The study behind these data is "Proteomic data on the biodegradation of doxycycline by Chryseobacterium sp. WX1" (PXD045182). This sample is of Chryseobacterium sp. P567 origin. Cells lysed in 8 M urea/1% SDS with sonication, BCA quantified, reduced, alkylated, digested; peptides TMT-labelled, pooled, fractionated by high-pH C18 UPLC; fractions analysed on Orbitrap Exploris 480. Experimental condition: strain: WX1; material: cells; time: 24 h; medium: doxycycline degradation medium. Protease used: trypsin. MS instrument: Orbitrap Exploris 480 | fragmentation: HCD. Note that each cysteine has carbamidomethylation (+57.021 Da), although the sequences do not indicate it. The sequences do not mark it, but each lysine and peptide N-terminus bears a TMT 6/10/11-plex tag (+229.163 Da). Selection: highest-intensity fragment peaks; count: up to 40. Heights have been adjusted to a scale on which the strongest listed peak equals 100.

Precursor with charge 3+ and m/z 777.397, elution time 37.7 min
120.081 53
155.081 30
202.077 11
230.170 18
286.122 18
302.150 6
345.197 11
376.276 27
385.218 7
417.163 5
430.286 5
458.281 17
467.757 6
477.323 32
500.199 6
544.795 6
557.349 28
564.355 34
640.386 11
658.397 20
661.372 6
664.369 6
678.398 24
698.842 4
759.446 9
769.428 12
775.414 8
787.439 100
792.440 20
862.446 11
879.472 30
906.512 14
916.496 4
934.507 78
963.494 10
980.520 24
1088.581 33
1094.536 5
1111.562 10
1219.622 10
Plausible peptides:
* DIVTEFPGMMTSNNSTK, very high
Mods: only the fixed ones
Formula: C94[13C]8H166N22[15N]2O33S2
Monoisotopic mass: 2329.1700 Da
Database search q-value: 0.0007
Source protein: Uncharacterized protein (EU348_21435, A0A411DTF6)
Order taken from the database: P7-G8
Interpreted peaks: 120.081 imm F | 155.081 internal PG | 230.170 cleaved tag | 286.122 internal PGM | 302.150 internal FPG | 345.197 b1 | 376.276 y1 | 417.163 internal PGMM | 430.286 a2 | 458.281 b2 | 477.323 y2 | 557.349 b3 | 564.355 y3 | 640.386 b4-H2O | 658.397 b4 | 661.372 y4-NH3 | 678.398 y4 | 698.842 y11 2+ | 759.446 a5 | 769.428 b5-H2O | 775.414 y5-NH3 | 787.439 b5 | 792.440 y5 | 862.446 y6-NH3 | 879.472 y6 | 906.512 a6 | 916.496 b6-H2O | 934.507 b6 | 963.494 y7-NH3 | 980.520 y7 | 1088.581 b8 | 1094.536 y8-NH3 | 1111.562 y8 | 1219.622 b9